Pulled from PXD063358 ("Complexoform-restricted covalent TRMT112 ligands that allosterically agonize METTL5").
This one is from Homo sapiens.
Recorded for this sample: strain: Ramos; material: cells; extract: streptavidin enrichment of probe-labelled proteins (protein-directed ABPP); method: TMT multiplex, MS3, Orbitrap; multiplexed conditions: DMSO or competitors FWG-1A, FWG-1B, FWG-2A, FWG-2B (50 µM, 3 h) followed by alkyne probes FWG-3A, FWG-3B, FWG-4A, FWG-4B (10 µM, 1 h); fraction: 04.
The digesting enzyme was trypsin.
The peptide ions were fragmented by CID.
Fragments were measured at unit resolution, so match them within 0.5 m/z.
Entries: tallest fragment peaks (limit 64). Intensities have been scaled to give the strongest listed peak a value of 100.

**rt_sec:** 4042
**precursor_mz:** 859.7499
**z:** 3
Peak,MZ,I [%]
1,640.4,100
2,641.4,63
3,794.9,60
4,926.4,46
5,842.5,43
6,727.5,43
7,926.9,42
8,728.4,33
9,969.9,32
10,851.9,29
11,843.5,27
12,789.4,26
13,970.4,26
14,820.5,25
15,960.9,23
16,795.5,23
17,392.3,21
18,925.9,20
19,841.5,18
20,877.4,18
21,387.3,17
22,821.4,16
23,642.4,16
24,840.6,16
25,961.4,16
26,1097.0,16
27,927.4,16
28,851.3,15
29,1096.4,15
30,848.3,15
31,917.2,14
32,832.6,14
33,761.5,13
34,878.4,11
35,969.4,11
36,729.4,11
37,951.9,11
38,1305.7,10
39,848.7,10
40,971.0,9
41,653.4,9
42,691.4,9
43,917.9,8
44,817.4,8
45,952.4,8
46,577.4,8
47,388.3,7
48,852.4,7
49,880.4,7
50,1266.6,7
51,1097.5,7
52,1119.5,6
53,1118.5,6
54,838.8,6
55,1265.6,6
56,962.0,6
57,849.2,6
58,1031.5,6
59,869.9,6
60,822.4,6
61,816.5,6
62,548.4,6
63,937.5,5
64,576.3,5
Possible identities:
  (+304.21)-SPSDEGPGSM(+15.99)GDDGQLSPGVLVR (prob. 0.99)
Mods: a TMTpro tag on the N-terminus and oxidation on M10
Chemical formula: C100[13C]7H174N28[15N]2O41S
Backbone bonds with an ion: 12 of 22
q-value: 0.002
Protein match: Mitogen-activated protein kinase kinase kinase kinase 1 (MAP4K1, Q92918)
Location: 405-427
Annotation: 640.4 = y(6); 926.4 = b(16)(2+); 727.5 = y(7); 969.9 = b(17)(2+); 820.5 = b(5); 392.3 = b(1); 877.4 = b(6); 387.3 = y(3); 821.4 = b(5) isotope; 840.6 = y(8); 851.3 = y(17)(2+); 878.4 = b(6) isotope; 691.4 = b(4); 1118.5 = b(9); 1265.6 = b(10); 1031.5 = b(8); 548.4 = a(3); 576.3 = b(3)